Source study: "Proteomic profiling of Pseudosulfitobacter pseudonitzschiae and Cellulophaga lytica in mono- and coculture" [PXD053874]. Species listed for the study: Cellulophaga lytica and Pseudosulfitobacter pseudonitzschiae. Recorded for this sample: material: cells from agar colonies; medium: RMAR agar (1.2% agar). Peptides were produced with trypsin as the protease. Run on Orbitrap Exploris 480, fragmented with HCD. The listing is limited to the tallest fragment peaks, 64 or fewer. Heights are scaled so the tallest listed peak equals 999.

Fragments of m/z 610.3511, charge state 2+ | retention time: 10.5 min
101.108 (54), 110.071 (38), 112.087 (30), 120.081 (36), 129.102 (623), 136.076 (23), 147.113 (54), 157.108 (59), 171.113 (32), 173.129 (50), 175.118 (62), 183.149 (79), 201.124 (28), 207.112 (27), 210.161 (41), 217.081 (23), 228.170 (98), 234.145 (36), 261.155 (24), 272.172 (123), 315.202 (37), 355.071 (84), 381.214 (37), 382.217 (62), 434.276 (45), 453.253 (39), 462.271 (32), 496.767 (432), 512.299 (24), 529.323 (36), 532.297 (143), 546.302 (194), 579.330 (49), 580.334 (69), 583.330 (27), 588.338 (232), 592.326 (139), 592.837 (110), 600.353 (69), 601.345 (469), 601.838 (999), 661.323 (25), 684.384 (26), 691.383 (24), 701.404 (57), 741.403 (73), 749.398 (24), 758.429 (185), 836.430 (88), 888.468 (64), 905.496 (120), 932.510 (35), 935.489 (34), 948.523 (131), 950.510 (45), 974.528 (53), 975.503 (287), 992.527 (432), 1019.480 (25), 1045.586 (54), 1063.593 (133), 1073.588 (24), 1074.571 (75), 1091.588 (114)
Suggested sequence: KVSFGTATRPR
Estimated probability: 99%
Close rivals: none found
Modified residues: none
Formula: C53H90N18O15
Calculated mass: 1218.6833 Da
Protein match: Large ribosomal subunit protein uL18 (rplR, F0RF08)
Residues: 18-28
Measured neutral mass: 1218.688 Da
Identified fragments: [(175.118, "y1"), (272.172, "y2"), (529.323, "y4"), (600.353, "y5"), (701.404, "y6"), (758.429, "y7"), (905.496, "y8"), (453.253, "y8++"), (992.527, "y9"), (496.767, "y9++"), (1091.588, "y10"), (546.302, "y10++"), (228.170, "b2"), (315.202, "b3"), (462.271, "b4"), (691.383, "b7"), (948.523, "b9"), (1045.586, "b10"), (157.108, "y1-H2O"), (512.299, "y4-NH3"), (583.330, "y5-NH3"), (684.384, "y6-NH3"), (741.403, "y7-NH3"), (888.468, "y8-NH3"), (974.528, "y9-H2O"), (975.503, "y9-NH3"), (1073.588, "y10-H2O"), (1074.571, "y10-NH3"), (210.161, "b2-H2O"), (101.108, "a1"), (434.276, "a4"), (601.345, "parent-H2O++"), (601.838, "parent-NH3++"), (112.087, "R-NH3 immonium"), (120.081, "F immonium")]